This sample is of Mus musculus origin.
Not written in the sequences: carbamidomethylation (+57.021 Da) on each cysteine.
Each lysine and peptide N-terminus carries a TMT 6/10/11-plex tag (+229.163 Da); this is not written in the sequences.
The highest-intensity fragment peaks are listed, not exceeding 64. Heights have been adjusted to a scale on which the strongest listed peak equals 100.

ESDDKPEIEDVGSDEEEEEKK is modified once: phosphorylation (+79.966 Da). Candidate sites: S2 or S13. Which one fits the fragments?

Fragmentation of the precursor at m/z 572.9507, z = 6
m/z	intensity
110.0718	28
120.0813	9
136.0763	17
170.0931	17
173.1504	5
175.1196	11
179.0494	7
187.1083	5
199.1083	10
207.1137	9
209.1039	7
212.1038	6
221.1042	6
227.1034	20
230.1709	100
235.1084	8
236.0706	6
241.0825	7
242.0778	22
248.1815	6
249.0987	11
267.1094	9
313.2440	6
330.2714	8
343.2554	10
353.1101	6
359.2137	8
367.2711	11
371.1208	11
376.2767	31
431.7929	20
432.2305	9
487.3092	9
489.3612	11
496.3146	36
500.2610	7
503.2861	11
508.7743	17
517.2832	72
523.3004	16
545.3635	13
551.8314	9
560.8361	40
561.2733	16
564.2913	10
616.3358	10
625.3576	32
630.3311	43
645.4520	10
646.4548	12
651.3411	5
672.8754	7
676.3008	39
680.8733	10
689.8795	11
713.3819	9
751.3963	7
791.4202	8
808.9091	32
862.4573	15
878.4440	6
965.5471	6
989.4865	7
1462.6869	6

ESDDKPEIEDVGS[+79.9663]DEEEEEKK, with S13 as the site. ion(s): b5²⁺ at 517.2832, b7²⁺ at 630.3311 and b4 at 676.3008 | fits: S13 | does not fit: S2.

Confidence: 99%
Fragment ions: 199.1083 is PE-CO internal, 227.1034 is PE internal, 230.1709 is tag ion, 359.2137 is b1, 367.2711 is y2²⁺, 376.2767 is y1, 431.7929 is y3²⁺, 487.3092 is y4-H2O²⁺, 496.3146 is y4²⁺, 508.7743 is b5-NH3²⁺, 517.2832 is b5²⁺, 551.8314 is y5-H2O²⁺, 560.8361 is y5²⁺, 561.2733 is b3, 625.3576 is y6²⁺, 630.3311 is b7²⁺, 676.3008 is b4, 680.8733 is y7-H2O²⁺, 689.8795 is y7²⁺, 751.3963 is b9²⁺, 808.9091 is b10²⁺, 878.4440 is b12-NH3²⁺